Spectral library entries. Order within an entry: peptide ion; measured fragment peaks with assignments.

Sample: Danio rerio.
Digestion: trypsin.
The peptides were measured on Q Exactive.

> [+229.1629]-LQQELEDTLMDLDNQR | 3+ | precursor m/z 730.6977
102.06 ... 9% imm. E, 112.99 ... 7%, 120.08 ... 12%, 175.12 ... 14% y1, 201.12 ... 11%, 227.07 ... 16%, 230.17 ... 38% intact tag, 343.25 ... 53% b1, 376.28 ... 10%, 417.22 ... 48% y3,
471.31 ... 69% b2, 532.25 ... 12% y4, 550.83 ... 9%, 599.37 ... 46% b3, 645.33 ... 52% y5, 700.42 ... 29% a4, 728.41 ... 100% b4, 760.36 ... 15% y6, 792.47 ... 10%, 841.50 ... 32% b5,
891.40 ... 34% y7, 970.54 ... 9% b6, 991.56 ... 10%, 1004.49 ... 9% y8, 1085.57 ... 34% b7, 1168.60 ... 15% b8-H2O, 1629.61 ... 10%
Est. probability: 99%

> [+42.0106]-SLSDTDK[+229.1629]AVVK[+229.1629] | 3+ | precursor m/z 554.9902
106.72 ... 5%, 110.07 ... 18%, 120.08 ... 5%, 188.16 ... 7%, 195.09 ... 5%, 225.12 ... 34% b2-H2O, 230.17 ... 100% intact tag, 243.13 ... 6% b2, 248.18 ... 8%, 313.25 ... 5%,
376.28 ... 45% y1, 475.34 ... 64% y2, 502.36 ... 6%, 574.34 ... 8% internal TDK[+229.1629], 574.41 ... 6% y3, 575.41 ... 8%, 638.58 ... 6%, 645.45 ... 7% y4, 689.37 ... 8% internal DTDK[+229.1629], 776.40 ... 10%,
812.53 ... 6%, 1662.76 ... 6%
Est. probability: 99%